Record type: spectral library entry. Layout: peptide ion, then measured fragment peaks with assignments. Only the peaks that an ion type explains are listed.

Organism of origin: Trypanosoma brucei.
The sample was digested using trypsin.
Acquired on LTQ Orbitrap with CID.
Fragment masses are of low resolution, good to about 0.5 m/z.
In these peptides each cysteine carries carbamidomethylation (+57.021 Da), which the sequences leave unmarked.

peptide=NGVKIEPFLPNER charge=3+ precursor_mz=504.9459
(258.20,999) <y4++>
(314.89,475) <y5++>
(369.54,110) <b7++>
(436.69,430) <y7++>
(443.25,181) <b8++>
(622.03,110) <y10++>
(628.34,621) <y5>
(629.37,256) <y5 13C>
(671.77,121) <y11++>
(872.48,94) <y7>
(885.48,566) <b8>
(886.58,291) <b8 13C>
(998.37,256) <b9>
P(correct): 99%

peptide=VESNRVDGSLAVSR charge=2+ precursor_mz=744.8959
(527.50,38) <y5-H2O>
(545.36,271) <y5>
(586.44,116) <b5>
(587.42,146) <y11++>
(621.90,76) <y12-H2O++>
(630.81,465) <y12++>
(689.41,999) <y7>
(690.38,180) <y7 13C>
(695.36,46) <y13++>
(800.44,846) <b7>
(801.36,116) <b7 13C>
(804.39,126) <y8>
(903.65,74) <y9>
(1128.52,48) <b11>
P(correct): 99%

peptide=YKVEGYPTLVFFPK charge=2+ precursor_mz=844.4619
(292.03,89) <b2>
(391.35,145) <y3 or b3>
(502.30,151) <b4-H2O>
(538.23,218) <y4>
(722.41,200) <b6-H2O>
(740.24,414) <b6>
(930.54,128) <y8-H2O>
(948.44,999) <y8>
(949.56,495) <y8 13C>
(1111.73,184) <y9>
(1150.48,136) <b10>
(1151.66,163) <y10-NH3>
(1168.54,688) <y10>
(1169.54,370) <y10 13C>
(1297.53,676) <y11>
(1298.64,327) <y11 13C>
(1396.51,396) <y12>
(1444.44,248) <b12>
(1445.29,186) <b12 13C>
P(correct): 99%